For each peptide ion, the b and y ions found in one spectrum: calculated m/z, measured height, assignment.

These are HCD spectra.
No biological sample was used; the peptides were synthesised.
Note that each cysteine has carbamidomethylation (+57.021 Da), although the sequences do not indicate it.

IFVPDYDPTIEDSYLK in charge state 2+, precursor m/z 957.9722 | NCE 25
147.113 = 1.0 "y1"
260.197 = 1.0 "y2"
261.160 = 56.0 "b2"
360.228 = 12.0 "b3"
510.292 = 3.0 "y4"
754.362 = 3.0 "y6"
778.362 = 100.0 "y13++"
827.896 = 27.0 "y14++"
850.398 = 1.0 "b7"
867.446 = 2.0 "y7"
1065.546 = 26.0 "y9"
1180.573 = 8.0 "y10"
1343.637 = 7.0 "y11"
1458.663 = 3.0 "y12"
1555.716 = 57.0 "y13"
1654.785 = 2.0 "y14"
1655.748 = 2.0 "b14"

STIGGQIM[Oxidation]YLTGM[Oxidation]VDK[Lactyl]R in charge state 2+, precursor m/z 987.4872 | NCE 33
175.119 = 26.1 "y1"
189.087 = 10.2 "b2"
302.171 = 8.2 "b3"
359.193 = 6.0 "b4"
375.235 = 100.0 "y2"
490.262 = 17.4 "y3"
544.273 = 8.6 "b6"
589.330 = 11.8 "y4"
657.357 = 7.2 "b7"
793.387 = 34.6 "y6"
894.435 = 55.8 "y7"
1007.519 = 32.4 "y8"
1170.582 = 38.7 "y9"
1317.618 = 27.1 "y10"
1430.702 = 15.6 "y11"
1672.803 = 5.8 "y14"

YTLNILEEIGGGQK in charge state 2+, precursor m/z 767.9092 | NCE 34
147.113 = 10.5 "y1"
265.118 = 37.3 "b2"
275.171 = 4.6 "y2"
332.193 = 13.1 "y3"
378.202 = 5.0 "b3"
389.214 = 23.7 "y4"
446.236 = 71.6 "y5"
492.245 = 19.2 "b4"
559.320 = 41.5 "y6"
605.329 = 10.7 "b5"
688.362 = 29.2 "y7"
718.413 = 0.9 "b6"
817.405 = 53.4 "y8"
930.489 = 100.0 "y9"
1043.573 = 26.7 "y10"
1157.616 = 31.3 "y11"
1203.626 = 1.4 "b11"
1270.700 = 13.3 "y12"
1371.748 = 2.7 "y13"

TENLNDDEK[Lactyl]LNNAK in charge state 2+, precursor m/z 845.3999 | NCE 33
147.113 = 24.4 "y1"
218.150 = 17.5 "y2"
231.098 = 88.8 "b2"
332.193 = 26.7 "y3"
345.140 = 81.6 "b3"
446.236 = 69.6 "y4"
559.320 = 46.7 "y5"
759.436 = 39.9 "y6"
888.479 = 26.8 "y7"
1003.505 = 36.4 "y8"
1118.532 = 46.7 "y9"
1232.575 = 100.0 "y10"
1345.659 = 25.6 "y11"
1459.702 = 17.9 "y12"

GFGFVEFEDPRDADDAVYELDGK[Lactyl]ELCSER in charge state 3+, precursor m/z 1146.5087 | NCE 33
175.119 = 61.0 "y1"
205.097 = 63.4 "b2"
262.119 = 100.0 "b3"
304.162 = 20.8 "y2"
391.194 = 41.5 "y3"
409.187 = 28.3 "b4"
508.255 = 13.3 "b5"
637.298 = 12.3 "b6"
1050.488 = 20.4 "y8"